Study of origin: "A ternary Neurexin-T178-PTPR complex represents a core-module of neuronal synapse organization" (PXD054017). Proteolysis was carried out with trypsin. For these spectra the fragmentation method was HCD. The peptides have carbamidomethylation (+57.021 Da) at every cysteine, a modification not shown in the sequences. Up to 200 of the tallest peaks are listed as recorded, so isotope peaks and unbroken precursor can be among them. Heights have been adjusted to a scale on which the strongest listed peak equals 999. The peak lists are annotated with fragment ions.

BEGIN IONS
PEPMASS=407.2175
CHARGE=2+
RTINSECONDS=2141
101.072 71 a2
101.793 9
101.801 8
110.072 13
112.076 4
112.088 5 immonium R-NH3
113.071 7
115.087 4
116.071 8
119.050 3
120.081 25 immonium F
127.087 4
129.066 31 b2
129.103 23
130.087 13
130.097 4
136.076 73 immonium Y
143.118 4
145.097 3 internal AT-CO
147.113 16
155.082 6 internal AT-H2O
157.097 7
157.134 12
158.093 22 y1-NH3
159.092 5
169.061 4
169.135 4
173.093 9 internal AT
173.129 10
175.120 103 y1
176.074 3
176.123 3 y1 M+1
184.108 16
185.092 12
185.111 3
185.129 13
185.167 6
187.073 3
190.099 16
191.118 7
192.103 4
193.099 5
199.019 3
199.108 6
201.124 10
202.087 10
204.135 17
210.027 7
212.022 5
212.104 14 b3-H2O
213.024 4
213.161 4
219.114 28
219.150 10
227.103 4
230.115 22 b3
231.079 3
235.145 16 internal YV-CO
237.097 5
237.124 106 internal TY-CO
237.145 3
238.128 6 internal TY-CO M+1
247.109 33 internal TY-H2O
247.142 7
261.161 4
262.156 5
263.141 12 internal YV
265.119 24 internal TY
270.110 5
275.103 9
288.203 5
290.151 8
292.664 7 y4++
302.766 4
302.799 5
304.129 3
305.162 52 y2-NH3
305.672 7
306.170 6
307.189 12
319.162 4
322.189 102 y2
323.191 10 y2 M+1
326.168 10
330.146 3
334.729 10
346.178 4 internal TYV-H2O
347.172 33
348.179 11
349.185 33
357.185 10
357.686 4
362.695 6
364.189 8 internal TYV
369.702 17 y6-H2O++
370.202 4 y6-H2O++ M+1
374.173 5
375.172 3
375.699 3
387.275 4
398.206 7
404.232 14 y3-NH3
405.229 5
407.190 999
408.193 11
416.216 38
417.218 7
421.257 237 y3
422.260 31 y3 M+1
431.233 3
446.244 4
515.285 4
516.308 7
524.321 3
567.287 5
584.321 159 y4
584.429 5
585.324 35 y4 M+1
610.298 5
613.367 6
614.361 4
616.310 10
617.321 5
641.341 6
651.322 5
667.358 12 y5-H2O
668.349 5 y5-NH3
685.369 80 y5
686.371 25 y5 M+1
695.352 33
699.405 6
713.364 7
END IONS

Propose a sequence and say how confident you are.
GATYVFR (almost certain, 98%)

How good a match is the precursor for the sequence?
The calculated m/z equals 407.2163; accordingly, the error equals +2.9 ppm.

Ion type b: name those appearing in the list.
b2 and b3.

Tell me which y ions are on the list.
y1, y2, y3, y4 and y5.